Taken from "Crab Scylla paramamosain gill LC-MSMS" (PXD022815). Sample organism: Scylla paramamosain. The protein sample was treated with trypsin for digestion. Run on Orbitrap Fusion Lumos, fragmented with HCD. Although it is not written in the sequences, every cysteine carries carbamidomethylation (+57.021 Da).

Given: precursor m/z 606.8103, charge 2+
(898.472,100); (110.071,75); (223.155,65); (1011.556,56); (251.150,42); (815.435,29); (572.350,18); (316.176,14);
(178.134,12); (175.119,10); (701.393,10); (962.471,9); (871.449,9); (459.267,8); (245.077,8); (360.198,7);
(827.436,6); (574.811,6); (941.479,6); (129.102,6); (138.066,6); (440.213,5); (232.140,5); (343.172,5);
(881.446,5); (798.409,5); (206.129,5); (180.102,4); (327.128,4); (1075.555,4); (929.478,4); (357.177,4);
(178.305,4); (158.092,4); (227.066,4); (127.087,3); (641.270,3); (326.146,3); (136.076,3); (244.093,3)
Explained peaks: y1+ +R (175.119) | y2+ +G (232.140) | y3+ +Q (360.198) | y4+ +V (459.267) | y5+ +L (572.350) | y6+ +E (701.393) | y7+ +N (815.435) | y8+ +M(ox) (962.471) | y9+ +L (1075.555) | b2+ +HL (251.150) | b5+ +M(ox)NE (641.270) | y1-NH3+ (158.092) | y3-NH3+ (343.172) | y7-NH3+ (798.409) | y8-CH4SO+ (898.472) | y9-CH4SO+ (1011.556) | a2+ (223.155) | precursor-CH4SO++ (574.811) | internal NE (244.093) | internal NEL (357.177) | imm. H (110.071)
Peptide: HLM(ox)NELVQGR
Reliability: very high
Could also be: n/a
Modified residues: oxidation on M3 | Formula: C50H85N17O16S | Calculated monoisotopic mass: 1211.6081 Da | Mass error: -1.7 ppm | Explained intensity: 81% | Bond coverage: 9 of 9 | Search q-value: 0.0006 | Protein: Cryptocyanin (O3P69_003807, A0AAW0UFM7) | Protein's organism: Scylla paramamosain | Measured neutral mass: 1211.606 Da | Stretches of unproven order: none